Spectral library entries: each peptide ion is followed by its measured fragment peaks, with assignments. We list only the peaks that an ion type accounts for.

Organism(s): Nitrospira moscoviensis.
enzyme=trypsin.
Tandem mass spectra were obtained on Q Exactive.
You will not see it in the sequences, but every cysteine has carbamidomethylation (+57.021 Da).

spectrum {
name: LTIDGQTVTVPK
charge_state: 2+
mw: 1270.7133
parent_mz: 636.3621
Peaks
[101.071] 7.4 "imm(Q)"
[129.102] 51.4 "y1-H2O"
[130.085] 7.9 "y1-NH3"
[147.112] 26.9 "y1"
[187.143] 99.8 "a2"
[197.127] 26.0 "b2-H2O"
[215.138] 66.1 "b2"
[226.154] 16.3 "y2-H2O"
[244.164] 100.0 "y2"
[284.158] 12.1 "int. TVT-H2O"
[301.111] 8.4 "int. DGQ"
[302.169] 9.5 "int. TVT"
[310.211] 9.2 "b3-H2O"
[330.165] 8.9 "int. TID"
[343.232] 9.7 "y3"
[444.275] 8.5 "y4"
[644.389] 9.0 "y6"
[829.465] 16.8 "y8"
[944.504] 29.4 "y9"
}
Match probability: 99%

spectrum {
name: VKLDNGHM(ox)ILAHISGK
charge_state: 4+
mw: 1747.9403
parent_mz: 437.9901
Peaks
[129.102] 100.0 "y1-H2O"
[130.085] 7.2 "y1-NH3"
[147.112] 13.9 "y1"
[181.107] 3.3 "y5(3+)"
[204.133] 7.5 "y2"
[211.143] 21.6 "b2-NH3"
[228.170] 3.0 "b2"
[291.164] 16.2 "y3"
[342.184] 3.6 "b9(3+)"
[387.218] 6.1 "y4-NH3"
[404.247] 7.1 "y4"
[541.309] 7.1 "y5"
[612.346] 6.9 "y6"
[704.852] 3.1 "y13(2+)"
[705.353] 3.7 "y13(2+) iso1"
[725.425] 2.9 "y7"
[838.505] 4.3 "y8"
}
Match probability: 99%